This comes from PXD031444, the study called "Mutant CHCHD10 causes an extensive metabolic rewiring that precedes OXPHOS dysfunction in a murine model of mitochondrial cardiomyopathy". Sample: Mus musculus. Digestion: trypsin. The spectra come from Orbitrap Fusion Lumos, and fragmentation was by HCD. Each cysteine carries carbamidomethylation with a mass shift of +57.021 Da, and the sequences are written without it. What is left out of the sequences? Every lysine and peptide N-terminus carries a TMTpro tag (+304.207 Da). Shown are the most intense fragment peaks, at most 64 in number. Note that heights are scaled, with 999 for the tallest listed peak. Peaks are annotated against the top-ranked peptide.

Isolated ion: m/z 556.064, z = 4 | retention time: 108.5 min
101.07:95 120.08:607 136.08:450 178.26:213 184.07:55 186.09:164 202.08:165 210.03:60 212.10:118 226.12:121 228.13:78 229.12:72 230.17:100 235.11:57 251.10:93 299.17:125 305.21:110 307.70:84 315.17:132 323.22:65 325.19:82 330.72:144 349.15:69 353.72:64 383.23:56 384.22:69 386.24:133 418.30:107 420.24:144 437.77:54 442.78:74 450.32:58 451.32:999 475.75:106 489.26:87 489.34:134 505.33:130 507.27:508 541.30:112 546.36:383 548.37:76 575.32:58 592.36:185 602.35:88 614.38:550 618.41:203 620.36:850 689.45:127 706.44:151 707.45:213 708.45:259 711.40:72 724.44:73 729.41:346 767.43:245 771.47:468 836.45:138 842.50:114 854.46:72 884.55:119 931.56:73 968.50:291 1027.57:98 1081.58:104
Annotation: 451.32 -> y1, 620.36 -> b3, 120.08 -> Imm-F, 614.38 -> y2, 507.27 -> b2, 136.08 -> Imm-Y, 729.41 -> y3, 968.50 -> b6, 767.43 -> b4, 592.36 -> a3, 202.08 -> int SN, 186.09 -> int GQ, 420.24 -> b1, 836.45 -> b5-H2O, 315.17 -> int SNL, 299.17 -> int IGQ, 842.50 -> y4, 305.21 -> whole tag, 1081.58 -> b7, 1027.57 -> y6, 101.07 -> Imm-Q, 602.35 -> b3-H2O, 489.26 -> b2-H2O, 307.70 -> y2++, 228.13 -> int NL, 229.12 -> int LD, 711.40 -> y3-H2O, 854.46 -> b5, 349.15 -> int FSN, 235.11 -> int FS, 184.07 -> int SN-H2O
Candidates, best first:
1. DSIFSNLIGQLDYK, probability 0.99
PTMs: only the fixed ones
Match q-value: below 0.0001
Species: Mus musculus
Measured neutral mass: 2220.227 Da
Stretches of unproven order: G9-Q10